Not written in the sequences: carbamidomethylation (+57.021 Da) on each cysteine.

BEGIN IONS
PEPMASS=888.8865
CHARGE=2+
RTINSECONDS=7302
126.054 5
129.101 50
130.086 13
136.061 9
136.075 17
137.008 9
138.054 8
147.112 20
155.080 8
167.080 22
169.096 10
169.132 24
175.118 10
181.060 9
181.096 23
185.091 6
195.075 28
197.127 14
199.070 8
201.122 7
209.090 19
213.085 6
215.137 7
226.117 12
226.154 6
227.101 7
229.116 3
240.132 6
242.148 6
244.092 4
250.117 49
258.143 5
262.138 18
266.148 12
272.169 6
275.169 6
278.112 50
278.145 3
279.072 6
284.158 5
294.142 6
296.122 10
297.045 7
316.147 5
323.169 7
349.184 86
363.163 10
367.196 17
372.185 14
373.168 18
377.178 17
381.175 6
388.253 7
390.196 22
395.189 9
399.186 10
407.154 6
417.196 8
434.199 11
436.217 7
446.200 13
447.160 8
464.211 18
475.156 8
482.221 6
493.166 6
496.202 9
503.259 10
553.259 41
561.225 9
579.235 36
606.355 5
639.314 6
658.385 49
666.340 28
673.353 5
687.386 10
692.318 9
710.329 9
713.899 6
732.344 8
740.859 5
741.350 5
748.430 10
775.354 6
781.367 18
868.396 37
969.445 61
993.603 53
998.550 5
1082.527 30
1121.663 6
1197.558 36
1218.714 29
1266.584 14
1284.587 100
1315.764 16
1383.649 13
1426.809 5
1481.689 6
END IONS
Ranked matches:
* ES(+79.97)PVSDLTSDLYQDK | confident, 99%
Mods: phosphorylation on S2
Formula: C72H114N17O33P
Calculated monoisotopic mass: 1775.7503 Da
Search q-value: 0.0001
Source protein: Microtubule-associated protein 1B (Map1b, P15205)
Location: 1435-1449
Protein's organism: Rattus norvegicus
Peak identities: y(11) (1284.587), y(8) (969.445), y(1)-H2O (129.101), y(4) (553.259), y(7) (868.396), y(10) (1197.558), y(9) (1082.527), y(5) (666.340), y(3) (390.196), y(1) (147.112), y(2) (262.138), y(3)-NH3 (373.168), y(6) (781.367), Y immonium (136.075), y(11)-H2O (1266.584), y(3)-H2O (372.185), y(1)-NH3 (130.086), y(12) (1383.649), internal-PVS-H2O (266.148), internal-PVSD (399.186), b(3)-H3PO4 (296.122), b(7)-H3PO4 (710.329), b(4)-H3PO4 (395.189), y(13)-NH3^2+ (732.344), internal-SDLT (417.196), b(2)-H3PO4 (199.070), b(4)-H2O (475.156), b(2) (297.045), b(5)-H3PO4 (482.221), internal-YQD (407.154), b(4) (493.166), internal-PVS (284.158), y(13)^2+ (740.859), internal-SDL (316.147)

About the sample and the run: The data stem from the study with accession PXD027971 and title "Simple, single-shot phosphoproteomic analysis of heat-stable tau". Species in the dataset: Macaca mulatta and Rattus norvegicus. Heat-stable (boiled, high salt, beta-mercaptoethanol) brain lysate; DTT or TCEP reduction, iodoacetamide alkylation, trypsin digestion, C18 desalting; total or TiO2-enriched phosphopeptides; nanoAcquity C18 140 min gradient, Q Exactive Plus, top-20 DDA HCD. The protein sample was treated with trypsin for digestion.